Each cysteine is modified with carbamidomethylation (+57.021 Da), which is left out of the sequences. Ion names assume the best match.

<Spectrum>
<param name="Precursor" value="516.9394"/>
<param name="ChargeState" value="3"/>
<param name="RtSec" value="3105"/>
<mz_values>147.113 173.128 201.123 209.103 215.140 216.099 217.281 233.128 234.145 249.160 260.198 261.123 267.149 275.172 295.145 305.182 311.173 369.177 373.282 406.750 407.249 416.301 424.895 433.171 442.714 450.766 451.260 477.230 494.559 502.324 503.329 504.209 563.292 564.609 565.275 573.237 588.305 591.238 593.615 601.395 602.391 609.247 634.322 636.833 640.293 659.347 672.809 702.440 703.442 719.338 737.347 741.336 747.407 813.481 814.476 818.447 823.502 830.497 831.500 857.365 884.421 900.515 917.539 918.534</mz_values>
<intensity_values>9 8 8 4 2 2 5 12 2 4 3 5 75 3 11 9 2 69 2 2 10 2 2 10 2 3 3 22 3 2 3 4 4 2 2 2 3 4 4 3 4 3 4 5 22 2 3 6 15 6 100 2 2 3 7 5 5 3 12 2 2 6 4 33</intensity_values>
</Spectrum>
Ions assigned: y1 +K at 147.113 | y2 +S at 234.145 | y3 +A at 305.182 | y5 +GD at 477.230 | y6 +Y at 640.293 | y7 +P at 737.347 | y7(2+) at 369.177 | y8 +F at 884.421 | y8(2+) at 442.714 | y11(2+) +IKF at 636.833 | y11(3+) at 424.895 | y7-18 at 719.338 | a2 at 249.160 | int PY-28 at 233.128 | int PY at 261.123 | int FF-28 at 267.149 | int FF at 295.145 | int PYGD at 433.171 | int PYGDA at 504.209 | int PYGDAS at 591.238
Peptide: LYIKFFPYGDASK
Reliability: 0.99
Elemental formula: C77H109N15O19 | Mass error: -3.9 ppm | Bonds covered: 8 of 12 | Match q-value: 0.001 | Observed mass: 1547.796 Da | Order not fixed by the main ion series: L1-Y2, I3-F5, G9-D10

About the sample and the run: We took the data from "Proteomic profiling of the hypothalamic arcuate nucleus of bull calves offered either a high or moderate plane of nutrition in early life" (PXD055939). Sample: Bos taurus. Sample details: material: hypothalamic arcuate nucleus. Protease: trypsin. MS instrument: Q Exactive HF | fragmentation: HCD.